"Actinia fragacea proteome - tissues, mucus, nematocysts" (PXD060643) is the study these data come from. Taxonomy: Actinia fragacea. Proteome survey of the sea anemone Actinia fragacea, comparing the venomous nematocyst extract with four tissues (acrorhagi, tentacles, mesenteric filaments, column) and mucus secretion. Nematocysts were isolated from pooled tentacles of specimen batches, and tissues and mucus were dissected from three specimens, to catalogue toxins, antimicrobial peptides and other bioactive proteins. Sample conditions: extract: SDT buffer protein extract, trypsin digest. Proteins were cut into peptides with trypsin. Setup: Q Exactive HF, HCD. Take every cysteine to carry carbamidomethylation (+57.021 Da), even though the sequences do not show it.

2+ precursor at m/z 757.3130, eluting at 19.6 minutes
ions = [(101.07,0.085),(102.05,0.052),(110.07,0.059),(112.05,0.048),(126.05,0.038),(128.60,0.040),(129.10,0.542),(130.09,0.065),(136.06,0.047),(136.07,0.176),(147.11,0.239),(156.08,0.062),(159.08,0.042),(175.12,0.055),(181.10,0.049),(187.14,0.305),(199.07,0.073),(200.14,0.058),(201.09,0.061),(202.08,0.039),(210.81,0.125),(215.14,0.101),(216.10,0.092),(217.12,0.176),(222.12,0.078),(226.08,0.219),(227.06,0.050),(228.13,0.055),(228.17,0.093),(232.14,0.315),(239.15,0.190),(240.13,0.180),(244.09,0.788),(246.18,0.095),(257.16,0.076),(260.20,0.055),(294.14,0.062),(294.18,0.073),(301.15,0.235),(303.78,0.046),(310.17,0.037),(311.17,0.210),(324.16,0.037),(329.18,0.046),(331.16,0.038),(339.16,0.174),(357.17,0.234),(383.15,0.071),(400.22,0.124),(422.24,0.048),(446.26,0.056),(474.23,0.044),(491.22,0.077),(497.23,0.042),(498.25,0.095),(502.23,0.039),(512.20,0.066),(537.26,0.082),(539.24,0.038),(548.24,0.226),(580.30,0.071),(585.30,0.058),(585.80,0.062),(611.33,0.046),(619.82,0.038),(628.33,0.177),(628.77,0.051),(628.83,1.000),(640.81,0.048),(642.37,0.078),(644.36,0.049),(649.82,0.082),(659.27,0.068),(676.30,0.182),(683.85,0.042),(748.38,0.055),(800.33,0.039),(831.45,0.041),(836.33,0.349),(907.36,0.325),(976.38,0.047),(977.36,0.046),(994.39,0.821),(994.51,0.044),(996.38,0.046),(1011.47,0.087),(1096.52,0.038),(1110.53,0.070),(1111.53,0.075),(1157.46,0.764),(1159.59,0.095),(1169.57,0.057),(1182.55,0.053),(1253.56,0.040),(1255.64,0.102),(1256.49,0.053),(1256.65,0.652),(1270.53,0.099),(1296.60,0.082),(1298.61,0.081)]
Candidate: ENIYSACQGGSDGR (90%)
Mass error: -9.8 ppm
Explained intensity: 40%
Backbone bonds with an ion: 10 of 13
Protein: Guanylate cyclase (LOC116296150, A0A6P8HXB2)
Location: 275-288
Stretches of unproven order: E1-N2, G10-D12
Fragment assignments:
101.07  imm Q
102.05  a1+
136.07  imm Y
175.12  y1+
202.08  int(GGS)
216.10  a2+
226.08  b2-H2O+
227.06  b2-NH3+
232.14  y2+
244.09  b2+
329.18  a3+
339.16  b3-H2O+
357.17  b3+
491.22  y5+
502.23  b4-H2O+
548.24  y6+
659.27  y7-NH3+
676.30  y7+
836.33  y8+
907.36  y9+
976.38  y10-H2O+
994.39  y10+
1157.46  y11+
1270.53  y12+